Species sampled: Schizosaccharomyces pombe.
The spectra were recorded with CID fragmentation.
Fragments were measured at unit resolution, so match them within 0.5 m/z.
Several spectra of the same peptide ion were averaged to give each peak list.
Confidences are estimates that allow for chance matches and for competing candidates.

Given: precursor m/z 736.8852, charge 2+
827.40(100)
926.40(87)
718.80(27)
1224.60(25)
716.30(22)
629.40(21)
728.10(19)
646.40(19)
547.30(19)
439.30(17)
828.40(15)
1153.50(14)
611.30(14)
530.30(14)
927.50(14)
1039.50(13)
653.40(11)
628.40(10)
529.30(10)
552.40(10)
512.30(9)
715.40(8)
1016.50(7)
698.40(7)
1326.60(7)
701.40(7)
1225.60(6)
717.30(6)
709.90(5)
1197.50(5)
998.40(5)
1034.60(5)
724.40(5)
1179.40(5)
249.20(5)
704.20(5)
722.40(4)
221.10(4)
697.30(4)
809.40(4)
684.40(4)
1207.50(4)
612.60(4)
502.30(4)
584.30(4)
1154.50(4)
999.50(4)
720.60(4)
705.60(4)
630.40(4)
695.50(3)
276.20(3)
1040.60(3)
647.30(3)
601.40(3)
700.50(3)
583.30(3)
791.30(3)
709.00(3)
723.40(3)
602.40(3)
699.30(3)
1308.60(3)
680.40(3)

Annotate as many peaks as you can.
* 276.20 = y2
* 439.30 = y3
* 552.40 = y4
* 653.40 = y5
* 827.40 = y7
* 926.40 = y8
* 1039.50 = y9
* 1153.50 = y10
* 1224.60 = y11
* 249.20 = b2
* 547.30 = b5
* 646.40 = b6
* 1034.60 = b10
* 1197.50 = b11
* 1326.60 = b12
* 722.40 = y6-H2O
* 809.40 = y7-H2O
* 529.30 = b5-H2O
* 530.30 = b5-NH3
* 628.40 = b6-H2O
* 629.40 = b6-NH3
* 715.40 = b7-H2O
* 716.30 = b7-NH3
* 1016.50 = b10-H2O
* 1308.60 = b12-H2O
* 221.10 = a2
* 728.10 = prec-H2O(2+)
* 630.40 = b6-NH3 13C
* 647.30 = b6 13C
* 717.30 = b7-NH3 13C
* 828.40 = y7 13C
* 927.50 = y8 13C
* 1040.60 = y9 13C
* 1154.50 = y10 13C
* 1225.60 = y11 13C

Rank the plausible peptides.
TFANLVSSTLYEK 99%

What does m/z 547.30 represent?
That's b5 at m/z 547.30, in other words the first 5 residues (TFANL), charge 1+.

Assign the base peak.
The ion at m/z 827.40 is y7, corresponding to the last 7 residues (SSTLYEK), charge 1+.

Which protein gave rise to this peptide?
Probable proteasome subunit beta type-3 (pup3, Q9Y7T8), residues 86 to 98.